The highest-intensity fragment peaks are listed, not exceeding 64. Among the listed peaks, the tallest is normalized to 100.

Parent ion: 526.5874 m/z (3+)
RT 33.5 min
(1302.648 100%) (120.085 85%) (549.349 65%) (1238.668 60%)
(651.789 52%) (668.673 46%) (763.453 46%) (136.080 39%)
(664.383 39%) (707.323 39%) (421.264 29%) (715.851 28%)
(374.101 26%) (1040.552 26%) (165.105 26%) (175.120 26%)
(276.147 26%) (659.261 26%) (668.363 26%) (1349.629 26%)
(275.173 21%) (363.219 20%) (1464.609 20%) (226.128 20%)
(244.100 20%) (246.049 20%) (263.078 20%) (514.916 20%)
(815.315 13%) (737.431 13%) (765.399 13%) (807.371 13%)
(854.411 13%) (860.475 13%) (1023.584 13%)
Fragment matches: y(1) +R (175.120), y(3) +FV (421.264), y(4) +K (549.349), y(4)(2+) (275.173), y(5) +D (664.383), y(6) +V (763.453), y(8) +YN (1040.552), y(10) +DM(+15.99) (1302.648), y(10)(2+) (651.789), y(11)(2+) +Q (715.851), b(6) (815.315), y(7)-NH3 (860.475), y(11)-NH3(2+) (707.323), a(1) (120.085), imm(Y) (136.080)
Possible identities:
1. FQDM(+15.99)YNVDKFVR	99%
Modified residues: oxidation on M4
Formula: C71H104N18O21S
Calculated monoisotopic mass: 1576.7344 Da
Error: +3.8 ppm
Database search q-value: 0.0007
Precursor neutral mass: 1576.740 Da
Order not shown by the fragments: D3-M4, Y5-N6, F10-V11

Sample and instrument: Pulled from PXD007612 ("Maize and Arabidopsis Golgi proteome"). The study's record names Arabidopsis thaliana and Zea mays. Proteins were cut into peptides with trypsin. The instrument in this experiment was TripleTOF 5600.